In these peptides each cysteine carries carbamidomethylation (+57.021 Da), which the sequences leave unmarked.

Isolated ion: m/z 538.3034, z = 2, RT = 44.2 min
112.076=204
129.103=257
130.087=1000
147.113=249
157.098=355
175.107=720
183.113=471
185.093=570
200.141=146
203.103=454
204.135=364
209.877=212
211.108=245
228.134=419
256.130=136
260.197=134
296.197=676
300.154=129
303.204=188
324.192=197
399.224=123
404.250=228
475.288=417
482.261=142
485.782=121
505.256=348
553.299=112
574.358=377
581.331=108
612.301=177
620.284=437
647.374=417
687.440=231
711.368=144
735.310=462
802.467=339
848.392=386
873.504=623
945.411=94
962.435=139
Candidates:
1. TTADLVATVGK, probability 99%
Calculated monoisotopic mass: 1074.5921 Da | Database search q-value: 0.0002 | Observed mass: 1074.592 Da | Order not fixed by the main ion series: none
Peak identities:
130.09: y1-NH3+
175.11: a2+
873.50: y9+
185.09: b2-H2O+
203.10: b2+
475.29: y5+
574.36: y6+
204.14: y2+
157.10: int. VG
802.47: y8+
129.10: y1-H2O+
147.11: y1+
687.44: y7+
404.25: y4+
303.20: y3+
256.13: b3-H2O+
300.15: int. ADL
399.22: int. ADLV

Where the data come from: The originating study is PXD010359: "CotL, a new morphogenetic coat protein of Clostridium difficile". Organism of origin: Clostridioides difficile 630. Sample details: strain: 630; material: spores; extract: total spore proteins, urea 8 M. Enzyme used for proteolysis: trypsin. These are HCD spectra acquired on Q Exactive HF.